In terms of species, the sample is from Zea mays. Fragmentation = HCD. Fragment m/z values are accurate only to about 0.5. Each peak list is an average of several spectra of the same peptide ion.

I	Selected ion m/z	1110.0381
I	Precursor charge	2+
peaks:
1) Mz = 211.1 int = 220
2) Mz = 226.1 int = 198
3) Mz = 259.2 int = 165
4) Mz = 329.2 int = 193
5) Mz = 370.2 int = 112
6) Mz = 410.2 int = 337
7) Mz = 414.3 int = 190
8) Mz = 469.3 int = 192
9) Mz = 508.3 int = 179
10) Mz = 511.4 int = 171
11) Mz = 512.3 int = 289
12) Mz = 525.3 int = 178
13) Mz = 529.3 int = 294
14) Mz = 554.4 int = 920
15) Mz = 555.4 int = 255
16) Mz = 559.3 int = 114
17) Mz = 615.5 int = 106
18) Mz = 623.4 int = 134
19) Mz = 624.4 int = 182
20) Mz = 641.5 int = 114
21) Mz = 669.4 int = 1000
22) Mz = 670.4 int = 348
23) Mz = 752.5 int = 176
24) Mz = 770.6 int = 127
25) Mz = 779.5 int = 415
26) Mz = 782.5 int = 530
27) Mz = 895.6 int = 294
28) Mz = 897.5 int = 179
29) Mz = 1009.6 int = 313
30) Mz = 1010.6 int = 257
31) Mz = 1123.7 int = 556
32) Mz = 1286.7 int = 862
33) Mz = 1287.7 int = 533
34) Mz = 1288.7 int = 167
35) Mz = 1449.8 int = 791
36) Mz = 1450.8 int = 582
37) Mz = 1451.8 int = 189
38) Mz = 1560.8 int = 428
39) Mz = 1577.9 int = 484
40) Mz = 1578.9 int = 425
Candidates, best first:
1. INEEGVQYYNNLIDYMIK [99%]
Theoretical neutral mass: 2218.0616 Da
Intensity explained: 75%
Cleavages seen: 9 of 17
Order taken from the database: I1-V6, Y15-K18
Ions assigned:
- 211.1: b2-NH3
- 329.2: a3
- 469.3: b4-NH3
- 525.3: b5-H2O
- 554.4: y4
- 555.4: y4 iso1
- 624.4: b6-H2O
- 669.4: y5
- 670.4: y5 iso1
- 752.5: b7-H2O
- 770.6: b7
- 782.5: y6
- 895.6: y7
- 1009.6: y8
- 1010.6: y8 iso1
- 1123.7: y9
- 1286.7: y10
- 1287.7: y10 iso1
- 1449.8: y11
- 1450.8: y11 iso1
- 1560.8: y12-NH3
- 1577.9: y12
- 1578.9: y12 iso1